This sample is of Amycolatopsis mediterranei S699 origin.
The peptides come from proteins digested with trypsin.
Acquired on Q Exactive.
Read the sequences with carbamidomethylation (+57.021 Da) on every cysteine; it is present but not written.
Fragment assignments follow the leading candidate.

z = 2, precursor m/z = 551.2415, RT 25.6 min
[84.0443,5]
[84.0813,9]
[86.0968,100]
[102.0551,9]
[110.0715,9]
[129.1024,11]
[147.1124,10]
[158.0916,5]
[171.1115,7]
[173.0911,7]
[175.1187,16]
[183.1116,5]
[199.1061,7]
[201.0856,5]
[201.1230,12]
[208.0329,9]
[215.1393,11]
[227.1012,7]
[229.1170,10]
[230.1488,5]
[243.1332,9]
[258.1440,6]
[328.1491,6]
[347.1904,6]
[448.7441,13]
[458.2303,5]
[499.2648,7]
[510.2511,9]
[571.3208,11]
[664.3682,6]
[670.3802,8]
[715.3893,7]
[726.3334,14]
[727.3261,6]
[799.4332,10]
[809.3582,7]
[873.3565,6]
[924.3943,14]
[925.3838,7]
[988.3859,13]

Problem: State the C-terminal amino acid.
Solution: Lysine (K).

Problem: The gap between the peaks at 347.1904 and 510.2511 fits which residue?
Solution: gap=163.0607; residue=tyrosine (Y); residue mass=163.0633

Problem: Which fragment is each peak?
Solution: 147.11 y(1)+ +K, 347.19 y(3)+ +AE, 510.25 y(4)+ +Y, 726.33 y(6)+ +SE, 873.36 y(7)+ +M(+15.99), 988.39 y(8)+ +D, 229.12 b(2)+ +ID, 129.10 y(1)-H2O+, 258.14 y(2)-H2O+, 809.36 y(7)-CH4SO+, 924.39 y(8)-CH4SO+, 201.12 a(2)+, 173.09 int(AE-CO), 201.09 int(AE), 84.04 imm. E-H2O, 84.08 imm. K-NH3, 86.10 imm. L/I, 102.06 imm. E

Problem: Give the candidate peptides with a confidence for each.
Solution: IDM(+15.99)SEYAEK 99%